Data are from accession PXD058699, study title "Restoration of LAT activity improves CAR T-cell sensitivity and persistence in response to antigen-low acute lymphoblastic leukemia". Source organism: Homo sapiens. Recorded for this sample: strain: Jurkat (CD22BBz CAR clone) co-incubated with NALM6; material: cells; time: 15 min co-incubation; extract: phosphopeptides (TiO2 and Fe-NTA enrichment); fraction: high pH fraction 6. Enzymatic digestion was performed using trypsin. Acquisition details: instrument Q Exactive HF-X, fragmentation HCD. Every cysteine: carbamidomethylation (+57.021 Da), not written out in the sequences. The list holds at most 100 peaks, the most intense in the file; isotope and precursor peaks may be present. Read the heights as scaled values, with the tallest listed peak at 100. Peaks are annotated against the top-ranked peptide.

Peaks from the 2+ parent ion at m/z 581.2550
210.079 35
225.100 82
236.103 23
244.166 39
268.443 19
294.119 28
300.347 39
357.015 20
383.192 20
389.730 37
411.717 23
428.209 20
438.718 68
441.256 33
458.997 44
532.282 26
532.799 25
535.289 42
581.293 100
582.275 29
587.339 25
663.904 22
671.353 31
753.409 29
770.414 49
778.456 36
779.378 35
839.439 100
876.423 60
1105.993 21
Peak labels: y3 +PYR[Label:13C(6)] = 441.256; y5 +TE = 671.353; y6 +V = 770.414; b2 +SH = 225.100; y7-H3PO4 = 839.439; b3-H3PO4 = 294.119
Proposed peptide: SHS[Phospho]VTEPYR[Label:13C(6)] (prob. 98%)
Mods: phosphorylation on S3 and a heavy SILAC label on R9
Monoisotopic mass: 1160.4959 Da
Precursor error: -0.4 ppm
Bond coverage: 4 of 8
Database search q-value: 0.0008
Organism: Homo sapiens
Order not shown by the fragments: S1-H2, T5-E6, P7-R9